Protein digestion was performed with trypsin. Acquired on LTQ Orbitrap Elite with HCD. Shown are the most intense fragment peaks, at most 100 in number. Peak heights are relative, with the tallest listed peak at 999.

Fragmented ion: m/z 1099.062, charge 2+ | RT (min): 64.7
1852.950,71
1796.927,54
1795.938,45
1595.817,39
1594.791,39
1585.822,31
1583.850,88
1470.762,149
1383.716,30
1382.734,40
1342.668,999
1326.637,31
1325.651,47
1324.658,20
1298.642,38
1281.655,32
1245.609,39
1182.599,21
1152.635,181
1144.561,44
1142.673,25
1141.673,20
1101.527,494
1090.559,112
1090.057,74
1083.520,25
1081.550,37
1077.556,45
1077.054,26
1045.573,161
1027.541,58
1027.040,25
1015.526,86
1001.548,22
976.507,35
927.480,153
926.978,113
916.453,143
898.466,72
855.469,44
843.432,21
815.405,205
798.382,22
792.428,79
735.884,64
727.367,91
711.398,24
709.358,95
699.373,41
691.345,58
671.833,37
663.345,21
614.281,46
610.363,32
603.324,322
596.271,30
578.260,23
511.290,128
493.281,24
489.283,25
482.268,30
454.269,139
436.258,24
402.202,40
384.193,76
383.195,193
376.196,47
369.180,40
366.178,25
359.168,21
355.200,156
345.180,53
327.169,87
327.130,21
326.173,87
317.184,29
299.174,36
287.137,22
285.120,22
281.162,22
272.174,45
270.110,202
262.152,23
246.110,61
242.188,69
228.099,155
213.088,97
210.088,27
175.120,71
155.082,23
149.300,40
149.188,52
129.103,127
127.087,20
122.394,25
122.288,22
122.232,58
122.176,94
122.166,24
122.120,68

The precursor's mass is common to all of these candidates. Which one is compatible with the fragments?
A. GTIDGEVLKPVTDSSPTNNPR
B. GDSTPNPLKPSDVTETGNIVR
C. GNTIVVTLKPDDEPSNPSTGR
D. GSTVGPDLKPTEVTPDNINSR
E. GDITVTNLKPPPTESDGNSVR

D, which is GSTVGPDLKPTEVTPDNINSR. Looking at matched b and y ions, we get 3 for A, 1 for B, 3 for C, 31 for D and 1 for E.

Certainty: 99%
Fragment matches:
internal GP-CO 127.087
internal GP 155.082
y1 175.120
internal PD 213.088
b3-H2O 228.099
internal LK 242.188
b3 246.110
y2 262.152
internal GPD 270.110
a4 317.184
internal PDL 326.173
internal PDN 327.130
b4-H2O 327.169
b4 345.180
internal TVGP 355.200
y3-NH3 359.168
internal VGPD 369.180
y3 376.196
internal GPDL 383.195
b5-H2O 384.193
b5 402.202
internal PDLK 454.269
y4 489.283
b7-H2O 596.271
y5 603.324
b7 614.281
y12(2+) 671.833
a8 699.373
b8-H2O 709.358
b8 727.367
y13(2+) 735.884
y14(2+) 792.428
y7-NH3 798.382
y7 815.405
b9 855.469
y16(2+) 898.466
y8 916.453
y17(2+) 926.978
y17(2+) M+1 927.480
y18(2+) 976.507
y9 1015.526
y19(2+) 1027.040
y19(2+) M+1 1027.541
prec-H2O(2+) 1090.057
prec-NH3(2+) 1090.559
y10 1144.561
b12 1182.599
y11 1245.609
y12-H2O 1324.658
y12-NH3 1325.651
y12 1342.668
b14 1382.734
y13 1470.762
y14 1583.850
b16 1594.791
y16 1795.938
y16 M+1 1796.927
y17 1852.950